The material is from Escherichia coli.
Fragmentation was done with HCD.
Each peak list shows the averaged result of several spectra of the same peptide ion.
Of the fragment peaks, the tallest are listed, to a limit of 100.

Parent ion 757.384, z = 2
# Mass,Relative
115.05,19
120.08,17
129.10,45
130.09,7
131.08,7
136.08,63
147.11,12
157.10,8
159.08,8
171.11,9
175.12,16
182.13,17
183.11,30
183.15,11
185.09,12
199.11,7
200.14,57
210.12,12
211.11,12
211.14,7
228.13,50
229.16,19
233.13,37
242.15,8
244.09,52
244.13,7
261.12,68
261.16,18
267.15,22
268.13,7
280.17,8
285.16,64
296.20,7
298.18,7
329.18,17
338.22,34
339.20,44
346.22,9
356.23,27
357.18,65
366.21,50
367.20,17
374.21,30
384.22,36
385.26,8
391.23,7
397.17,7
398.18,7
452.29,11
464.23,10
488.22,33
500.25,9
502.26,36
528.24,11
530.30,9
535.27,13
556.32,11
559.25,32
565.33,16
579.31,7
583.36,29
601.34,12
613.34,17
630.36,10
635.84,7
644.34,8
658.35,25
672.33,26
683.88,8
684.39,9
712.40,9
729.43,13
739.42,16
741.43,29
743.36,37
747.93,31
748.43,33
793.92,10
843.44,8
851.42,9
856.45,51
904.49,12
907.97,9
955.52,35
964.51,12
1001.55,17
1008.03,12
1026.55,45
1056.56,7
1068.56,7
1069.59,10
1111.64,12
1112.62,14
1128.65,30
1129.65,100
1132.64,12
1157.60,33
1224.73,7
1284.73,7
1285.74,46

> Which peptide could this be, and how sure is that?
[Carbamyl]-AELMAVLAHAGMTR
Confidence in the match: secure, 99%

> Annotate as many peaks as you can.
  115.05 b1
  175.12 y1
  244.09 b2
  329.18 a3
  357.18 b3
  397.17 int HAGM
  464.23 y4
  488.22 b4
  535.27 y5
  559.25 b5
  579.31 y11^2+
  635.84 y12^2+
  672.33 y6
  743.36 y7
  856.45 y8
  955.52 y9
  1026.55 y10
  1157.60 y11

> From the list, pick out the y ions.
y1, y4, y5, y6, y7, y8, y9, y10, y11 and y12.

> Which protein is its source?
Biosynthetic arginine decarboxylase (speA, P21170), residues 153 to 166.